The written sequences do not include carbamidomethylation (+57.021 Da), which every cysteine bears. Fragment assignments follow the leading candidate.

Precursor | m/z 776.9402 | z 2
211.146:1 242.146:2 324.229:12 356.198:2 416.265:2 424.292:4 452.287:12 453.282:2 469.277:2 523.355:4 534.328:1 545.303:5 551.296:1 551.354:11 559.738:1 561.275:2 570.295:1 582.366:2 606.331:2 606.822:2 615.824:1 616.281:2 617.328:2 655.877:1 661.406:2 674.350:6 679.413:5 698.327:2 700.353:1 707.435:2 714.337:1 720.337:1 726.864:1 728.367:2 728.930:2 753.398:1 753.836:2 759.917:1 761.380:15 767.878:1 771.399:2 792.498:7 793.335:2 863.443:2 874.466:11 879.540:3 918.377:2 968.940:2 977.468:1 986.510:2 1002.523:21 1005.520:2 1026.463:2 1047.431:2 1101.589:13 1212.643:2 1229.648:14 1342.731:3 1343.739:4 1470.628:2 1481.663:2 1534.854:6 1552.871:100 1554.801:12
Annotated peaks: y3 +QIR (416.265), y4 +E (545.303), y5 +E (674.350), y6 +S (761.380), y7 +L (874.466), y8 +Q (1002.523), y9 +V (1101.589), y9(2+) (551.296), y10 +Q (1229.648), y11 +I (1342.731), b2 +PL (211.146), b3 +I (324.229), b4 +Q (452.287), b5 +V (551.354), b6 +Q (679.413), b7 +L (792.498), b8 +S (879.540), y10-18(2+) (606.331), y10-17(2+) (606.822), b5-17 (534.328), b6-18 (661.406), a4 (424.292), precursor (1552.871), int IQVQ (469.277), y11+i (1343.739)
First choice: PLIQVQLSEEQIR (prob. 99%)
Calculated mass: 1551.8621 Da; Bonds covered: 9 of 12; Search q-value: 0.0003; Source protein: Unconventional myosin-XVIIIa (Myo18a, Q9JMH9); Position in protein: 1241-1253; Measured neutral mass: 1551.866 Da; Residues the ladder does not order: P1-L2, Q11-R13

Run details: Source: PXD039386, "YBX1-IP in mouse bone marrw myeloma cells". The sample originates from Mus musculus. Sample conditions: material: bone marrow myeloma cells; treatment: immunoprecipitation with anti-YBX1 antibody; extract: YBX1 immunoprecipitate, in-gel trypsin digest. The protease here was trypsin. Data were collected with CID fragmentation on Q Exactive HF.